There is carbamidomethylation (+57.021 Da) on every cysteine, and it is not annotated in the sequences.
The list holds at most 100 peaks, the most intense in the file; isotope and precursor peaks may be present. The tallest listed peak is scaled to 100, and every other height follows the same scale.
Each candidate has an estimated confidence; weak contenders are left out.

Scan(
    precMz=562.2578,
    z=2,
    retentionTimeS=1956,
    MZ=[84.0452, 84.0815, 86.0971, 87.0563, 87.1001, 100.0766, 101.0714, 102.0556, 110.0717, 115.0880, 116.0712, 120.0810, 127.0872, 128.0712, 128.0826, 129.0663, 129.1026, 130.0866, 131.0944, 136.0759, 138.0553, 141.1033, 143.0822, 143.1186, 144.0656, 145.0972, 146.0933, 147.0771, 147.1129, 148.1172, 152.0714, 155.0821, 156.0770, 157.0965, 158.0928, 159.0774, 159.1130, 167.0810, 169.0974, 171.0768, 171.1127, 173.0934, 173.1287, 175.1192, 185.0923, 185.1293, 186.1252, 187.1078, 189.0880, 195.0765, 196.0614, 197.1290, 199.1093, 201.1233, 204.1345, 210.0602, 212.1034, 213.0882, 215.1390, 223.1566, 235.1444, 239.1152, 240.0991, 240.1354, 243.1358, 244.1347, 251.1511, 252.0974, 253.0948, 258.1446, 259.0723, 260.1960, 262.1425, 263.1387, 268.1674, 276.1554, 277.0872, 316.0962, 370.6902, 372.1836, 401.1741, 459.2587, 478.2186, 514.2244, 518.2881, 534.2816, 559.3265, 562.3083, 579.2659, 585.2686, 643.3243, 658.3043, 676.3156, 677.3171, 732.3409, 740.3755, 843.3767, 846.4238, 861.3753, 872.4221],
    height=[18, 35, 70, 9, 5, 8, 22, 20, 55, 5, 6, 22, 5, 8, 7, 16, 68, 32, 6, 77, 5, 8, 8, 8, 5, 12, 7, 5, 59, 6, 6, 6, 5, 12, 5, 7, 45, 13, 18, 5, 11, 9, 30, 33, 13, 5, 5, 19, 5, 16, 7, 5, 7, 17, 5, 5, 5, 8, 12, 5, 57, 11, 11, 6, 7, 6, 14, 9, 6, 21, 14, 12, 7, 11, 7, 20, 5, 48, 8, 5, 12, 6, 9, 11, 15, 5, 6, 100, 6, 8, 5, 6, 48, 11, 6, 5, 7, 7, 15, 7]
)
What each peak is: 147.11 [y1], 262.14 [y2], 514.22 [y4], 585.27 [y5], 732.34 [y6], 861.38 [y7], 263.14 [b2], 129.10 [y1-18], 130.09 [y1-17], 843.38 [y7-18], 235.14 [a2], 84.05 [E-18 immonium], 84.08 [K-17 immonium], 102.06 [E immonium], 110.07 [H immonium], 120.08 [F immonium], 136.08 [Y immonium], 148.12 [y1 13C]
First choice: YVEFAHDDK, 90%
Chemical formula: C51H70N12O17
Calculated monoisotopic mass: 1122.4982 Da
Mass error: +2.5 ppm
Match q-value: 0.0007
From protein: Protein cab-1 (cab-1, Q93249)
Residues: 82-90
Species: Caenorhabditis elegans
Order taken from the database: Y1-V2, H6-D7

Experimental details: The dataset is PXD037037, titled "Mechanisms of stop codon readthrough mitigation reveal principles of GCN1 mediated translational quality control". Species in the dataset: Caenorhabditis elegans and Homo sapiens. Peptides were produced with trypsin as the protease. The peptide ions were fragmented by HCD; the mass spectrometer was Q Exactive HF.